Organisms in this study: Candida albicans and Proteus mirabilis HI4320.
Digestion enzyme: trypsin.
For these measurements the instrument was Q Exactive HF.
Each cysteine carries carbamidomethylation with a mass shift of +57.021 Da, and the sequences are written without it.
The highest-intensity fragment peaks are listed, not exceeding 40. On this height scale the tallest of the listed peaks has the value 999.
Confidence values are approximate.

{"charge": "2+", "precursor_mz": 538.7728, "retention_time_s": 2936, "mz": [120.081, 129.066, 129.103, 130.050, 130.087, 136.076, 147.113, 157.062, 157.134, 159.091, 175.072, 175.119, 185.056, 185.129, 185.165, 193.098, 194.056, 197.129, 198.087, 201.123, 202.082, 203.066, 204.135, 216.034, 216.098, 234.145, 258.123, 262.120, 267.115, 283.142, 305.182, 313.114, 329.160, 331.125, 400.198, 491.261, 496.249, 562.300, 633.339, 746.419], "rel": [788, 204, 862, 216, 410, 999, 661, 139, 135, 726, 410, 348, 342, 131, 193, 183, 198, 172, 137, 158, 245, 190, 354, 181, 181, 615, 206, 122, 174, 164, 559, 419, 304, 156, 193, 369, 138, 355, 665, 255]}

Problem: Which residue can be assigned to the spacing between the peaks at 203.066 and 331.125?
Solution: Subtraction gives 128.059, which matches the residue mass of glutamine (Q) (128.059).

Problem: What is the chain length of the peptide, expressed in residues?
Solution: 10 residues long.

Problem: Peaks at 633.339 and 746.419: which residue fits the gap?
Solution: Subtraction gives 113.080, which matches the residue mass of leucine or isoleucine (L/I) (113.084).

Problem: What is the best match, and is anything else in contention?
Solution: DSQIAAWASK (99%)

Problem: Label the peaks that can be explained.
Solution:
* 147.11 = y1
* 234.15 = y2
* 305.18 = y3
* 491.26 = y4
* 562.30 = y5
* 633.34 = y6
* 746.42 = y7
* 203.07 = b2
* 331.13 = b3
* 129.10 = y1-H2O
* 130.09 = y1-NH3
* 185.06 = b2-H2O
* 313.11 = b3-H2O
* 175.07 = a2
* 157.13 = internal IA-CO
* 185.13 = internal IA
* 198.09 = internal SQ-H2O
* 216.10 = internal SQ
* 258.12 = internal AW
* 329.16 = internal AAW
* 400.20 = internal AAWA
* 159.09 = imm(W)

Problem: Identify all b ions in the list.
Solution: b2 and b3.